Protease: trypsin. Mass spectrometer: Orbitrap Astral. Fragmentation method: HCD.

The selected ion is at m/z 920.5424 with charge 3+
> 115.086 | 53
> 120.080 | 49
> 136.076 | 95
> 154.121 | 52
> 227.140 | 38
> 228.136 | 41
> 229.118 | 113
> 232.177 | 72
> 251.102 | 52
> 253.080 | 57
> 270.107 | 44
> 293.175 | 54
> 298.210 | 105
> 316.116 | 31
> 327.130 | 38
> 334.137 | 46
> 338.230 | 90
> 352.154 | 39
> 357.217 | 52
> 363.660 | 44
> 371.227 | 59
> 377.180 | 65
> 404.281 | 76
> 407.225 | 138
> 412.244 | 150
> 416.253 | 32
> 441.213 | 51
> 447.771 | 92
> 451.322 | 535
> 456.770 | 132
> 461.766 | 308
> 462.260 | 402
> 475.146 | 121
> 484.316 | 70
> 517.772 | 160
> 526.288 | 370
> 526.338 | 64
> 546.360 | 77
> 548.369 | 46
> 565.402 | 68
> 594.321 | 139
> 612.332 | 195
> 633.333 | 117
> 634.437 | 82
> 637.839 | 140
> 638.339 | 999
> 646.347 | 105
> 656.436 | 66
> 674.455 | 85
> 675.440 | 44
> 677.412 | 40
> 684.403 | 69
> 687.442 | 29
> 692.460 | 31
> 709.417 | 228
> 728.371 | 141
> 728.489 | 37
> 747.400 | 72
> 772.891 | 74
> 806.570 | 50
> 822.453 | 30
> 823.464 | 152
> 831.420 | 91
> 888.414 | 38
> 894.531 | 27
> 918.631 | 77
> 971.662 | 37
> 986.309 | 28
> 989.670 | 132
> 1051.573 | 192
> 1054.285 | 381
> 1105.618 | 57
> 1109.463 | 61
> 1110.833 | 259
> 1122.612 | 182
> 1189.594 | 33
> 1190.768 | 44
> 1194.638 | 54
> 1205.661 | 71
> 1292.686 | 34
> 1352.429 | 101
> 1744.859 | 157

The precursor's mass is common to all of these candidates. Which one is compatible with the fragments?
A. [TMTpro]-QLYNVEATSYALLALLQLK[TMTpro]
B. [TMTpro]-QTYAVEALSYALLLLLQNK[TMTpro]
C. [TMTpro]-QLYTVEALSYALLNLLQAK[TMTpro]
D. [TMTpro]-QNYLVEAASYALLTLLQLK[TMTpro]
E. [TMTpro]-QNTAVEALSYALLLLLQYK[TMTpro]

Choice A ([TMTpro]-QLYNVEATSYALLALLQLK[TMTpro]). The b and y ion matches total 9 for A, 1 for B, 3 for C, 6 for D and 1 for E.

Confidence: 99%
Ion assignments: y1 at 451.322, y3 at 692.460, y5 at 918.631, y6 at 989.670, y16^3+ at 684.403, b2 at 546.360, b3 at 709.417, b4 at 823.464, b6 at 1051.573, b7 at 1122.612, y3-18 at 674.455, y3-17 at 675.440, b8-18 at 1205.661, b9-18 at 1292.686, int. ALL at 298.210, int. TSY-18 at 334.137, int. TSY at 352.154, int. YNV at 377.180, imm Y at 136.076